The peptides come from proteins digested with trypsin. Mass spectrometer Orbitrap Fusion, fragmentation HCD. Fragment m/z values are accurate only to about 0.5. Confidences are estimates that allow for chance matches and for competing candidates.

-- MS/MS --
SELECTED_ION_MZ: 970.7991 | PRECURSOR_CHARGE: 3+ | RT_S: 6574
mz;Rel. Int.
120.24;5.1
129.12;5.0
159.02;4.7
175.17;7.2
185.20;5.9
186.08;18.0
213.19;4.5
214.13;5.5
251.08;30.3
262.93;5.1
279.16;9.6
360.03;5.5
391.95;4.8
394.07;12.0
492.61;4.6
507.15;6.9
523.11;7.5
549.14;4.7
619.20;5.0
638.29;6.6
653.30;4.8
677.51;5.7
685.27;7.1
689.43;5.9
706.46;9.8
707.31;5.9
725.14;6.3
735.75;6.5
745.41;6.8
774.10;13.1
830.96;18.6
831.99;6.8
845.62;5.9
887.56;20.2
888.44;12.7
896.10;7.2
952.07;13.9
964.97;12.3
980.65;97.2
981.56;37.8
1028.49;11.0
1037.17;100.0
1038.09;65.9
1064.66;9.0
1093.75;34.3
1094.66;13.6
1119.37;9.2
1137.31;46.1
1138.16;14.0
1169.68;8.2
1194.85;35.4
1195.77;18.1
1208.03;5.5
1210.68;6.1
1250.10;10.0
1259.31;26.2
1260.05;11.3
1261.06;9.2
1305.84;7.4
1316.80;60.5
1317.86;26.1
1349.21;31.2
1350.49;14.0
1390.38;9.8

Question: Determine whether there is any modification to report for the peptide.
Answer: No modification to report.

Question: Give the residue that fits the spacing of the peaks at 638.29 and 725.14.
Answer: Here the gap is 86.85, a match for serine (S) with its residue mass of 87.03.

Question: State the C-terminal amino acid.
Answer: It is arginine (R).

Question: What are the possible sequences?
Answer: MFDEDSILGELNGPLREEIVNFNCR
Chance of being right: 0.99
Other contenders: none close

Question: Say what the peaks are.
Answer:
immonium F 120.24
y1 175.17
a2 251.08
b2 279.16
b3 394.07
b4 523.11
b5 638.29
y5 653.30
b6 725.14
y12++ 745.41
y13++ 774.10
y14++ 830.96
y15++ 887.56
y16++ 952.07
p-H2O+++ 964.97
y17++ 980.65
y18-NH3++ or y18-H2O++ 1028.49
y18++ 1037.17
y19++ 1093.75
b10-H2O 1119.37
y20++ 1137.31
y21++ 1194.85
y22-H2O++ 1250.10
y22++ 1259.31
b22++ 1260.05
y23++ 1316.80
y24++ 1390.38

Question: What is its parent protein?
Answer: Potassium/sodium hyperpolarization-activated cyclic nucleotide-gated channel 2 (Hcn2, O88703), residues 485 to 509.

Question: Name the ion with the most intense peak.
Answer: You are looking at y18++ at m/z 1037.17, which corresponds to the last 18 residues (LGELNGPLREEIVNFNCR), charge 2+.

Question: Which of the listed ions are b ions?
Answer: b2, b3, b4, b5, b6 and b22.

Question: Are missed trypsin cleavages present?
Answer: The enzyme failed to cut after R16, giving a count of 1.